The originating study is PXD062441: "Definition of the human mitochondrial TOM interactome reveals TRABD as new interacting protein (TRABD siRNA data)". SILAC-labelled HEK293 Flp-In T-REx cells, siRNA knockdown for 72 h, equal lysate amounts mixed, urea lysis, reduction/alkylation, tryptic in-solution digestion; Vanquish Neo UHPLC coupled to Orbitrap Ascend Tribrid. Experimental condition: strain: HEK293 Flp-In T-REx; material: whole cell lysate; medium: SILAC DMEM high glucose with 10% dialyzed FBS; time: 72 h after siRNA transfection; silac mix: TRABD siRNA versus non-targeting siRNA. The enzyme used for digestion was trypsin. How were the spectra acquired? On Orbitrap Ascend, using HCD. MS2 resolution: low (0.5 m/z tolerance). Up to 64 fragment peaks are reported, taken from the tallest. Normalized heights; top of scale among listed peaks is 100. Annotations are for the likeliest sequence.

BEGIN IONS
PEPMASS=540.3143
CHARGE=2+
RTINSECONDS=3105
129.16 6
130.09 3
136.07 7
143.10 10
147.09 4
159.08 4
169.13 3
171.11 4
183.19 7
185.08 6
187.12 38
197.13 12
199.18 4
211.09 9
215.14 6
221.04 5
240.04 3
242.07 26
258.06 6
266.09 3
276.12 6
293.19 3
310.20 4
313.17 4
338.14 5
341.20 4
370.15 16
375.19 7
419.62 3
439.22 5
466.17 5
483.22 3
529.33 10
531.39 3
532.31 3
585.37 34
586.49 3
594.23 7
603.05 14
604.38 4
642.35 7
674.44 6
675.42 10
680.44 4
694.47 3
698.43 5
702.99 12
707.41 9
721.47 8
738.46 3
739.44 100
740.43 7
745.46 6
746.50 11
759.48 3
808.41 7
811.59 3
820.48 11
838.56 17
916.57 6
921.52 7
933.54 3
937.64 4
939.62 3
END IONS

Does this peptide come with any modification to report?
The answer is yes: a heavy SILAC label on R10.

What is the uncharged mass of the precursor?
Evaluating 2 × (m/z − 1.00728) gives 1078.614 Da.

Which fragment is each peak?
185.08,y1
529.33,y4
642.35,y5
739.44,y6
370.15,y6^2+
838.56,y7
937.64,y8
143.10,b2
242.07,b3
341.20,b4
721.47,y6-H2O
820.48,y7-H2O
159.08,imm. W
740.43,y6 M+1

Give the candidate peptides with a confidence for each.
AAVVPLGTWR(+10.01)
Confidence in the match: 99%